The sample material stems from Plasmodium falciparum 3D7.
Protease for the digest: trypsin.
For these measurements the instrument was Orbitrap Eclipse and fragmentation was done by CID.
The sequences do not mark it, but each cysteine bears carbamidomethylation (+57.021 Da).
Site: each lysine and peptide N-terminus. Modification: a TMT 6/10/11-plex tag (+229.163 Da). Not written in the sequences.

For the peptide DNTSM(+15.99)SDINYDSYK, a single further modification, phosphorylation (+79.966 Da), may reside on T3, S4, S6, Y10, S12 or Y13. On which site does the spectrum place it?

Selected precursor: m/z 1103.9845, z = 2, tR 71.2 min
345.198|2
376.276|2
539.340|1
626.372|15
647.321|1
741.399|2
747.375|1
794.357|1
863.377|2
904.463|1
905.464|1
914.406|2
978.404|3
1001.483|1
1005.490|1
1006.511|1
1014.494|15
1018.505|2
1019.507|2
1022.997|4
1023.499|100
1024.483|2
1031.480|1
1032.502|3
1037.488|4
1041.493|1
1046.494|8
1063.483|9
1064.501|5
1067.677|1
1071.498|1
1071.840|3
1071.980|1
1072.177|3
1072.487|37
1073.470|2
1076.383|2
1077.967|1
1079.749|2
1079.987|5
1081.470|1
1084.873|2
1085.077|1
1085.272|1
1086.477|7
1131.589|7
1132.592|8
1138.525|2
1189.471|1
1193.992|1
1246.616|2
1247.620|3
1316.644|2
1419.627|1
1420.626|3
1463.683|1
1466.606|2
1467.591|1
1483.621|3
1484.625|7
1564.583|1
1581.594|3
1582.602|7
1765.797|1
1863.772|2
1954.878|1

S6 is the site: DNTSM(+15.99)S(+79.97)DINYDSYK. S6 accounts for b4 at 647.321 and b5 at 794.357, which S4 cannot do. S6 accounts for b4 at 647.321 and b5 at 794.357, which T3 cannot do. For y6 at 1018.505, y7 at 1131.589 and y8 at 1246.616, S6 gives a match and placement on Y10 gives none.

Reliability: 0.99
Fragment annotation: {"b1": 345.198, "y1": 376.276, "y2": 539.340, "y3": 626.372, "b4": 647.321, "y4": 741.399, "b5": 794.357, "b6-H3PO4": 863.377, "y5": 904.463, "y5 isotope": 905.464, "b7-H3PO4": 978.404, "y6-NH3": 1001.483, "y6": 1018.505, "y6 isotope": 1019.507, "parent-CH4SO++": 1071.980, "b7": 1076.383, "y7": 1131.589, "y7 isotope": 1132.592, "b8": 1189.471, "y8": 1246.616, "y8 isotope": 1247.620, "b11-H3PO4": 1483.621, "b11-NH3": 1564.583, "b11": 1581.594}